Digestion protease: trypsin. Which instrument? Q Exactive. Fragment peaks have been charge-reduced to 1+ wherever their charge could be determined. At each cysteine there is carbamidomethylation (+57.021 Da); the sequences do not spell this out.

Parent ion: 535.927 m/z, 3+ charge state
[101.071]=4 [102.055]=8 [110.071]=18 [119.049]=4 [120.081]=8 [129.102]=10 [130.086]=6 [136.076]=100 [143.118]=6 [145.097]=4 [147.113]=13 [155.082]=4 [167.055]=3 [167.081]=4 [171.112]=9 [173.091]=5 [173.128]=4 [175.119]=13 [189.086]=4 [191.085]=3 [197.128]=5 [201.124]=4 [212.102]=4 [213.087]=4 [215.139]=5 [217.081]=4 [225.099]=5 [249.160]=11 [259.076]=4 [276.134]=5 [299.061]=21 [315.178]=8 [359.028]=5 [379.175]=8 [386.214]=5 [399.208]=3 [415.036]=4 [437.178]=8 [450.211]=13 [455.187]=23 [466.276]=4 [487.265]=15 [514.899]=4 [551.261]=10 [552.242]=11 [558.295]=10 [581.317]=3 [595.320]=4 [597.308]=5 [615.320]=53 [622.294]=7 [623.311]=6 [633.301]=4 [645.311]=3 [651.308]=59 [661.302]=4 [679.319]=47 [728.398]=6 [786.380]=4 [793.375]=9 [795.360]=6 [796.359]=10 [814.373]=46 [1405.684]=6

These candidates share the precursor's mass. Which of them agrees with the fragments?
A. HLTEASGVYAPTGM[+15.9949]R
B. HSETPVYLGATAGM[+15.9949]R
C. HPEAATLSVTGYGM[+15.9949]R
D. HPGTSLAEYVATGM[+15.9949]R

B, i.e. HSETPVYLGATAGM[+15.9949]R.

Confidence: 99%
Ions assigned: immonium E 102.055, immonium H 110.071, immonium Y 136.076, internal LG-CO 143.118, internal AT-CO 145.097, internal AT-H2O 155.082, internal LG 171.112, internal AT 173.091, y1 175.119, internal SE-CO 189.086, internal PV 197.128, internal SE 217.081, b2 225.099, y5++ 276.134, y3-CH4SO 315.178, y3 379.175, y4-CH4SO 386.214, b4-H2O 437.178, y4 450.211, b4 455.187, y5-CH4SO 487.265, y5 551.261, b5 552.242, y6-CH4SO 558.295, y7-CH4SO 615.320, y6 622.294, a6 623.311, b6-H2O 633.301, b6 651.308, y7-H2O 661.302, y7 679.319, a7 786.380, b7-H2O 796.359, b7 814.373